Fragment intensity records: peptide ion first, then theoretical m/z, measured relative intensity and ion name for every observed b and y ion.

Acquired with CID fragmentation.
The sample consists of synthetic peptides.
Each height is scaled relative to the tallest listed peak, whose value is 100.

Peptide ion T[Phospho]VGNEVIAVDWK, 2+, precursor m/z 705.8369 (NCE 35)
[281.090:9] = b2+
[333.192:33] = y2+
[338.111:4] = b3+
[366.208:2] = y6++
[415.742:4] = y7++
[448.219:100] = y3+
[452.154:2] = b4+
[480.263:7] = y8++
[537.285:3] = y9++
[547.287:30] = y4+
[565.796:6] = y10++
[581.197:16] = b5+
[615.330:10] = y11++
[618.325:49] = y5+
[680.265:16] = b6+
[731.409:43] = y6+
[793.349:3] = b7+
[830.477:33] = y7+
[864.386:8] = b8+
[959.520:11] = y8+
[963.455:8] = b9+
[1073.563:15] = y9+
[1078.482:12] = b10+
[1130.584:31] = y10+
[1229.652:4] = y11+
[1264.561:7] = b11+

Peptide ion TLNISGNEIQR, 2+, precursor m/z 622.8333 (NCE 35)
[215.139:7] = b2+
[303.178:7] = y2+
[329.182:19] = b3+
[330.177:3] = y5++
[416.262:8] = y3+
[442.266:18] = b4+
[458.746:5] = y8++
[515.767:29] = y9++
[529.298:9] = b5+
[545.304:5] = y4+
[572.309:2] = y10++
[586.320:2] = b6+
[659.347:6] = y5+
[700.362:2] = b7+
[716.369:38] = y6+
[803.401:100] = y7+
[829.405:3] = b8+
[916.485:17] = y8+
[942.489:4] = b9+
[1030.528:28] = y9+
[1070.548:5] = b10+

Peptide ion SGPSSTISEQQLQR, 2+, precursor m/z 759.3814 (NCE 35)
[303.178:9] = y2+
[329.146:3] = b4+
[416.178:17] = b5+
[517.225:3] = b6+
[544.320:19] = y4+
[595.312:8] = y10++
[630.309:11] = b7+
[672.379:26] = y5+
[687.355:51] = y12++
[715.865:3] = y13++
[717.341:5] = b8+
[801.421:22] = y6+
[846.384:7] = b9+
[888.453:100] = y7+
[974.443:7] = b10+
[1001.537:30] = y8+
[1102.501:31] = b11+
[1189.617:11] = y10+
[1215.585:10] = b12+
[1276.649:2] = y11+
[1343.644:10] = b13+

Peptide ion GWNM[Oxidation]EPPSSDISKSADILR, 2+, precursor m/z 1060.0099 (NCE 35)
[401.287:12] = y3+
[505.186:5] = b4+
[516.314:3] = y4+
[587.351:3] = y5+
[634.229:5] = b5+
[674.383:16] = y6+
[694.873:5] = y13++
[731.282:2] = b6+
[743.399:43] = y14++
[766.838:2] = b14++
[802.478:7] = y7+
[807.920:3] = y15++
[881.438:9] = y16++
[889.510:17] = y8+
[915.367:7] = b8+
[916.412:5] = b17++
[938.459:24] = y17++
[972.954:2] = b18++
[1002.399:26] = b9+
[1031.499:16] = y18++
[1117.621:10] = y10+
[1204.653:14] = y11+
[1230.510:5] = b11+
[1291.685:7] = y12+
[1388.738:14] = y13+
[1445.637:7] = b13+
[1485.791:100] = y14+
[1614.833:5] = y15+
[1718.733:10] = b16+
[1944.901:3] = b18+

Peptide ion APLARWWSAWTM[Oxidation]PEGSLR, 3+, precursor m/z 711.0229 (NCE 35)
[282.181:2] = b3+
[288.203:1] = y2+
[329.680:11] = y6++
[375.235:1] = y3+
[403.197:6] = y7++
[432.257:8] = y4+
[441.243:3] = b7++
[453.721:8] = y8++
[484.759:3] = b8++
[509.319:5] = b5+
[520.277:13] = b9++
[546.761:19] = y9++
[561.299:4] = y5+
[582.279:7] = y10++
[613.317:20] = b10++
[625.795:5] = y11++
[658.352:100] = y6+
[663.841:21] = b11++
[695.399:5] = b6+
[737.358:37] = b12++
[805.387:22] = y7+
[811.875:3] = y13++
[850.406:6] = b14++
[878.917:3] = b15++
[881.478:13] = b7+
[889.925:3] = y14++
[906.435:29] = y8+
[922.433:2] = b16++
[925.444:5] = y15++
[968.510:6] = b8+
[978.975:2] = b17++
[981.986:8] = y16++
[1039.547:19] = b9+
[1092.514:8] = y9+
[1163.551:1] = y10+
[1225.626:9] = b10+
[1250.583:3] = y11+
[1326.674:3] = b11+
[1473.710:4] = b12+

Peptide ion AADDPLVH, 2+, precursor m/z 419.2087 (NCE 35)
[143.081:23] = b2+
[156.077:3] = y1+
[255.145:2] = y2+
[258.108:12] = b3+
[348.172:3] = y6++
[368.229:1] = y3+
[373.135:23] = b4+
[383.690:11] = y7++
[465.282:34] = y4+
[580.309:17] = y5+
[682.341:3] = b7+
[695.336:100] = y6+
[766.373:3] = y7+

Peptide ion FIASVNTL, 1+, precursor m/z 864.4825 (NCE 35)
[261.160:8] = b2+
[332.197:14] = b3+
[347.193:10] = y3+
[419.229:17] = b4+
[446.261:11] = y4+
[518.297:71] = b5+
[533.293:33] = y5+
[604.330:60] = y6+
[632.340:54] = b6+
[717.414:3] = y7+
[733.388:100] = b7+

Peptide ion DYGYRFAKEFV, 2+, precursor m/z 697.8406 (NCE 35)
[265.155:7] = y2+
[279.098:3] = b2+
[328.145:1] = b5++
[336.119:2] = b3+
[370.703:2] = y6++
[394.197:1] = y3+
[499.182:7] = b4+
[501.246:3] = b8++
[522.292:6] = y4+
[530.285:3] = y8++
[558.795:5] = y9++
[565.767:23] = b9++
[593.329:2] = y5+
[639.301:56] = b10++
[640.327:100] = y10++
[655.283:7] = b5+
[740.398:2] = y6+
[802.352:4] = b6+
[873.389:21] = b7+
[896.499:3] = y7+
[1001.484:26] = b8+
[1116.584:4] = y9+
[1130.526:14] = b9+